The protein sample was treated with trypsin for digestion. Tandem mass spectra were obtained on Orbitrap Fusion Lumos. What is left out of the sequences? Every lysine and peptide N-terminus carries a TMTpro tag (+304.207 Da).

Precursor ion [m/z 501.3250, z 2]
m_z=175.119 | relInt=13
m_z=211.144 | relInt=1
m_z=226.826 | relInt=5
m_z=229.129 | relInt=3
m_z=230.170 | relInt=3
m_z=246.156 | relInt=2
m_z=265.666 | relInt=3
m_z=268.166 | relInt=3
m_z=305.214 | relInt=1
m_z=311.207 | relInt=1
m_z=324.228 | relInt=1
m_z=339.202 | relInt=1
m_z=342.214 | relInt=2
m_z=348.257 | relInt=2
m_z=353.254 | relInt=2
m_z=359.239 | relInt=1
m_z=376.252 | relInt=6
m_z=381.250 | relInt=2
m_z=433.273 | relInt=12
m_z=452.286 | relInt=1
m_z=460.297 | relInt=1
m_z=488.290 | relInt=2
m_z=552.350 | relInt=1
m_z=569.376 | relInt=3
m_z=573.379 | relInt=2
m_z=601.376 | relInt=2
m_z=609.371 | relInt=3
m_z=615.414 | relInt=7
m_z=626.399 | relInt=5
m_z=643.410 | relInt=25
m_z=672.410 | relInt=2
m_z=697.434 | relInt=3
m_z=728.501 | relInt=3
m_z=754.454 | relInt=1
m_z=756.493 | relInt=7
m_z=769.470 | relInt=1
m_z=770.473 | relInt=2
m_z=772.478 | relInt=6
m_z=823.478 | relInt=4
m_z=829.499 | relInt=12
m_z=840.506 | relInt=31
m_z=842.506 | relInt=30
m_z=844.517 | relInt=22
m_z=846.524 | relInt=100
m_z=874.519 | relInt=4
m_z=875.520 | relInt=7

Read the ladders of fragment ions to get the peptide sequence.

The neutral mass of the precursor (m/z 501.3250, 2+) is 1000.635 Da.

The y ladder begins at 19.018 (water plus a proton) and is read from the C-terminus:
y1 175.119: +156.101 = R
y2 246.156: +71.037 = A
y3 359.239: +113.083 = L/I
y5 569.376: +210.137 = possibly L/I + P (order not shown)
y6 626.399: +57.023 = G
Step from the final y ion to the whole peptide (MH+): 375.24 = A with the terminal +304.21

b fragments, read from the N-terminus, starting with one proton (1.007):
b1 376.252: +375.245 = A with the terminal +304.21
b2 433.273: +57.021 = G
b4 643.410: +210.137 = possibly L/I + P (order not shown)
b5 756.493: +113.083 = L/I
Subtracting water and the last b ion from MH+: 227.14 = possibly A + R, or L/I + N, or Q + V (order not shown)

The steps fix AG<gap 210.137>LAR, where a mass stands for residues that they leave open. Any L could be I.

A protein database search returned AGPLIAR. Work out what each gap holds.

210.137 = PL (calculated 210.137)
Total: 1000.635 Da calculated, 1000.635 Da from the precursor.

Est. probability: 0.98
Peak labels: b4 = 643.410, y1 = 175.119, b2 = 433.273, b5 = 756.493, a4 = 615.414, b1 = 376.252, y6 = 626.399, y2-NH3 = 229.129, y6-NH3 = 609.371, a5 = 728.501, y5 = 569.376, int. GPL = 268.166, y3-NH3 = 342.214, int. GPLI = 381.250, y2 = 246.156, a1 = 348.257, y3 = 359.239, y5-NH3 = 552.350, tag ion = 305.214, int. PLI = 324.228